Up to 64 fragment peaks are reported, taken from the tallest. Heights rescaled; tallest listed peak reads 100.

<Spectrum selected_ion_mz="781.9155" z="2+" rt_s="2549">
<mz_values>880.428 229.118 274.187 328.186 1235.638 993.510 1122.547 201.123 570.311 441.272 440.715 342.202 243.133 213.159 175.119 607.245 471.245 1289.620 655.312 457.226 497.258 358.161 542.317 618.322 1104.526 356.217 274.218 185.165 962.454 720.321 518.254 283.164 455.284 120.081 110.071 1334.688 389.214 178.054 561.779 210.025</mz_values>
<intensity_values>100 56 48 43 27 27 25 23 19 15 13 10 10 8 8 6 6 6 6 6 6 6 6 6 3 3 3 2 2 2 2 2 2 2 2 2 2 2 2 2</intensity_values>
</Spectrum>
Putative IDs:
1. DLVLELPQHEDVR 99%
PTMs: none | Formula: C68H111N19O23 | Theoretical neutral mass: 1561.8100 Da | Share of listed intensity explained: 94% | Protein match: Enoyl-CoA hydratase (RAM_35755, A0A9R0UC32) | Position in protein: 49-61 | Precursor neutral mass: 1561.816 Da
Annotation: 175.119 -> y1; 274.187 -> y2; 389.214 -> y3; 518.254 -> y4; 655.312 -> y5; 880.428 -> y7; 440.715 -> y7^2; 993.510 -> y8; 497.258 -> y8^2; 1122.547 -> y9; 561.779 -> y9^2; 1235.638 -> y10; 618.322 -> y10^2; 1334.688 -> y11; 229.118 -> b2; 328.186 -> b3; 441.272 -> b4; 570.311 -> b5; 1289.620 -> b11; 1104.526 -> y9-H2O; 201.123 -> a2; 542.317 -> a5; 185.165 -> internal-LV-CO; 213.159 -> internal-LV; 243.133 -> internal-LE; 342.202 -> internal-VLE; 356.217 -> internal-LEL; 455.284 -> internal-LVLE; 607.245 -> internal-PQHED; 110.071 -> imm H

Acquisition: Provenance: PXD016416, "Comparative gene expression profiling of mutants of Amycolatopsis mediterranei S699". Sampled organism(s): Amycolatopsis mediterranei S699. The sample: material: cells. Digestion enzyme: trypsin. Run on Q Exactive.